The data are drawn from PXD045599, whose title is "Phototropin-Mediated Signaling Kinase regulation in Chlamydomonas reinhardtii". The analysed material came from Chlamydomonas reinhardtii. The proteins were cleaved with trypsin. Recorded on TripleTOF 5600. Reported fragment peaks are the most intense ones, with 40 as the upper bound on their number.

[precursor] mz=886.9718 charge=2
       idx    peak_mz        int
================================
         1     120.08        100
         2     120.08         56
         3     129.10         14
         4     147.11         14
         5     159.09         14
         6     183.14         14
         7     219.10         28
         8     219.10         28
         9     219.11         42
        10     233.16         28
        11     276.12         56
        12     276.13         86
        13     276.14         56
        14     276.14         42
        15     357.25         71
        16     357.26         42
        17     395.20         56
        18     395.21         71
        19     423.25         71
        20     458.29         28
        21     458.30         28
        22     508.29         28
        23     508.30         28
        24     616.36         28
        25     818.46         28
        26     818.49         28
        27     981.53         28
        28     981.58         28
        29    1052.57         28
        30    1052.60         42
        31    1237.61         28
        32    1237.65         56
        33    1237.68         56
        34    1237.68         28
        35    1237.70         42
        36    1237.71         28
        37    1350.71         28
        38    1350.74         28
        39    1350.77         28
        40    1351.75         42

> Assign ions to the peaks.
y3 (357.25), y4 (458.30), y6 (616.36), y8 (818.46), y9 (981.53), y10 (1052.57), y12 (1237.65), y13 (1350.71), b2 (219.11), b3 (276.13), immonium F (120.08)

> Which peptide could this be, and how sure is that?
FAGFIGQAYTTGTTPLK (confident, 99%)

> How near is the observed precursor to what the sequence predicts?
The computed m/z is 886.9645; the error is therefore +8.2 ppm.